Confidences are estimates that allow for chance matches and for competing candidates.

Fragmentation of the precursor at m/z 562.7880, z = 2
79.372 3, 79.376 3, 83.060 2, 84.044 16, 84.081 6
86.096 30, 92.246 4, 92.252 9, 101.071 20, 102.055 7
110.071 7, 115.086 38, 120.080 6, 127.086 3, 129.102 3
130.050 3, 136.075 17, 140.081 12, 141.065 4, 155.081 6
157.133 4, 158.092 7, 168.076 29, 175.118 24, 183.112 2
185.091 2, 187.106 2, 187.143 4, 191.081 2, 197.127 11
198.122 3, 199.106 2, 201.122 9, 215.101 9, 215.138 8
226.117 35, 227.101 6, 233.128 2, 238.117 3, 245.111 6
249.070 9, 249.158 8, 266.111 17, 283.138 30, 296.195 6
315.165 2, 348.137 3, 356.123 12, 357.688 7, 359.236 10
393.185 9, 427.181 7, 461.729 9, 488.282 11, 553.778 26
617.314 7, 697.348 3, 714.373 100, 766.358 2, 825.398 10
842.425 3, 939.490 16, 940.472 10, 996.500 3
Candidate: QGPQPEEAIR, 99%
Chemical formula: C47H77N15O17
Mass error: -0.7 ppm
Bond coverage: 8 of 9
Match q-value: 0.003
Order taken from the database: A8-I9
Marked peaks: 714.37 = y6, 226.12 = int. PQ, 86.10 = immonium L/I, 283.14 = b3, 168.08 = b2-H2O, 553.78 = prec-H2O^2, 175.12 = y1, 101.07 = a1, 266.11 = b3-NH3, 939.49 = y8, 84.04 = immonium E-H2O, 488.28 = y4, 359.24 = y3, 825.40 = y7-NH3, 393.19 = b4-H2O, 461.73 = y8-NH3^2, 617.31 = y5, 357.69 = y6^2, 102.06 = immonium E, 158.09 = a2, 427.18 = int. PEEA, 155.08 = int. GP, 227.10 = int. PE, 198.12 = int. PQ-CO, 996.50 = y9, 842.43 = y7, 697.35 = y6-NH3, 127.09 = int. GP-CO, 199.11 = int. PE-CO

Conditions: Protein digestion was performed with trypsin. The technique used to fragment the peptides was HCD.